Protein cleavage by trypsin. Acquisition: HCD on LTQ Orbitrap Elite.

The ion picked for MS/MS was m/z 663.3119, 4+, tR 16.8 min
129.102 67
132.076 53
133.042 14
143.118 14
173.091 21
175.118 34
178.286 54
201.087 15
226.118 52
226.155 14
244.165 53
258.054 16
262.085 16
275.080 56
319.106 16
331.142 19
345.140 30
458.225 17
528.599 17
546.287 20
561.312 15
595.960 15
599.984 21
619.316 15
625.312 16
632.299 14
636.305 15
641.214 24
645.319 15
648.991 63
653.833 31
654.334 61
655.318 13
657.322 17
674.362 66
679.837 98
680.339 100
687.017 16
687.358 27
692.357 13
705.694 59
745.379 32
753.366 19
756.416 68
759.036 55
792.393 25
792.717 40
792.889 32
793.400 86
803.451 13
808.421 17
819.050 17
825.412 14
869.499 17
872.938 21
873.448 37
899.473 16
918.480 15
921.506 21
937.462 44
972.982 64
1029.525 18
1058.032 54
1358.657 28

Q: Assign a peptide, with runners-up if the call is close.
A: NC(cam)TC(cam)GLAEELEREQSKAQSSQPK [secure, 99%]

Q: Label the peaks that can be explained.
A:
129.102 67 y1-H2O
132.076 53 ?
133.042 14 Imm-C(cam)
143.118 14 ?
173.091 21 ?
175.118 34 ?
178.286 54 ?
201.087 15 ?
226.118 52 ?
226.155 14 y2-H2O
244.165 53 y2
258.054 16 b2-NH3
262.085 16 ?
275.080 56 b2
319.106 16 internal-TC(cam)G
331.142 19 internal-C(cam)GL
345.140 30 internal-EQS
458.225 17 ?
528.599 17 ?
546.287 20 y5
561.312 15 ?
595.960 15 ?
599.984 21 ?
619.316 15 ?
625.312 16 y16+++
632.299 14 ?
636.305 15 ?
641.214 24 ?
645.319 15 ?
648.991 63 y17+++
653.833 31 ?
654.334 61 ?
655.318 13 ?
657.322 17 y6-NH3
674.362 66 ?
679.837 98 ?
680.339 100 ?
687.017 16 ?
687.358 27 y12++
692.357 13 ?
705.694 59 y19+++
745.379 32 y7
753.366 19 ?
756.416 68 ?
759.036 55 y20+++
792.393 25 ?
792.717 40 y21+++
792.889 32 ?
793.400 86 ?
803.451 13 ?
808.421 17 y14++
819.050 17 ?
825.412 14 ?
869.499 17 ?
872.938 21 y15++
873.448 37 ?
899.473 16 ?
918.480 15 ?
921.506 21 ?
937.462 44 y16++
972.982 64 y17++
1029.525 18 y18++
1058.032 54 y19++
1358.657 28 ?

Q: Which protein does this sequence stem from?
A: Anamorsin (Ciapin1, Q8WTY4), residues 246 to 268.